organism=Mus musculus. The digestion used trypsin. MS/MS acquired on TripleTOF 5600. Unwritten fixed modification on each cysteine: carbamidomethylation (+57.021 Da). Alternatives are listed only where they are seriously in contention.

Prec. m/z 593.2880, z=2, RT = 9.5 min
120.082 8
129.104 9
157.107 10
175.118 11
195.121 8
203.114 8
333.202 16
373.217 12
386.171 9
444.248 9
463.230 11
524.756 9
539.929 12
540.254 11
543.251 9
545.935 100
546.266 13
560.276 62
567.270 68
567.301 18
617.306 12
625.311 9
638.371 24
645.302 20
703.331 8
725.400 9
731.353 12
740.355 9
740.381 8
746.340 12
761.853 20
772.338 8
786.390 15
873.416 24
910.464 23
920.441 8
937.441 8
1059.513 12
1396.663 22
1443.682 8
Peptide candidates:
1. M[Oxidation]QGQSPPAPTR 0.90
PTMs: oxidation on M1
Elemental formula: C48H80N16O17S
Error: +0.5 ppm
Cleavages seen: 6 of 10
Source protein: Cytoskeleton-associated protein 5 (Ckap5, A2AGT5)
Location: 812-822
Order taken from the database: M1-Q2, G3-Q4, P9-T10
Fragment ions:
157.107: y1-H2O
175.118: y1
373.217: y3
444.248: y4
638.371: y6
725.400: y7
910.464: y9